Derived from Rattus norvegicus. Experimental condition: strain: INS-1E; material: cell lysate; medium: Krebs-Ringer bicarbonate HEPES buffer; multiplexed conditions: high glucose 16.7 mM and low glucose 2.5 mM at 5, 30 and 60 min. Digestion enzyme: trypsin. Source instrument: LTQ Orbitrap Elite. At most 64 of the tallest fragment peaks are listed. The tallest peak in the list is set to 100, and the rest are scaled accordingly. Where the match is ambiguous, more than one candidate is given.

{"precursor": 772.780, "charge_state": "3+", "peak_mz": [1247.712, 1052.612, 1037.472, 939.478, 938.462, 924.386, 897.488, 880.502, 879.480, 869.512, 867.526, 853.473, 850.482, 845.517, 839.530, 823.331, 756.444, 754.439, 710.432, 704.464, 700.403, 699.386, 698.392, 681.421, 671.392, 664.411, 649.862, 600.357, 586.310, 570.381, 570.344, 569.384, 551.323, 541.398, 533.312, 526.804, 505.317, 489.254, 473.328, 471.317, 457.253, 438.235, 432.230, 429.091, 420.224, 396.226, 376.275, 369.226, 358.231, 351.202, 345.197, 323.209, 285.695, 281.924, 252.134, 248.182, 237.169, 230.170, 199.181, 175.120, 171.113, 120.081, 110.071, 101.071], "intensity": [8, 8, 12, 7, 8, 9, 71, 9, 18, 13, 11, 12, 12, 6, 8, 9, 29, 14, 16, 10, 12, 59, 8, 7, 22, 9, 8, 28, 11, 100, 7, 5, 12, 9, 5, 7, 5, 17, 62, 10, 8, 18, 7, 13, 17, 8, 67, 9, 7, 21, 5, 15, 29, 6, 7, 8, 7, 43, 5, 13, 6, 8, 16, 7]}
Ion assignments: y1 at 376.275, y2 at 473.328, y2 2+ at 237.169, y3 at 570.381, y3 2+ at 285.695, y5 at 756.444, y12 2+ at 710.432, b1 at 345.197, b2 at 432.230, b3 at 489.254, b4 at 586.310, b5 at 699.386, b7 at 897.488, y4-H2O at 681.421, y8-NH3 at 1052.612, b7-H2O at 879.480, a5 at 671.392, internal LG at 171.113, internal PPG at 252.134, internal PPGV at 351.202, internal PPGVS at 438.235, whole tag at 230.170
Best match: [+229.1629]-DSGPLPTPPGVSLLGEPPK[+229.1629]
Match confidence: 99%
Other candidates: none in contention
Modified residues: a TMT 6/10/11-plex tag on the N-terminus and a TMT 6/10/11-plex tag on K19; Share of listed intensity explained: 60%; Neutral mass: 2315.318 Da; Order not fixed by the main ion series: P6-T7, P8-L14, G15-E16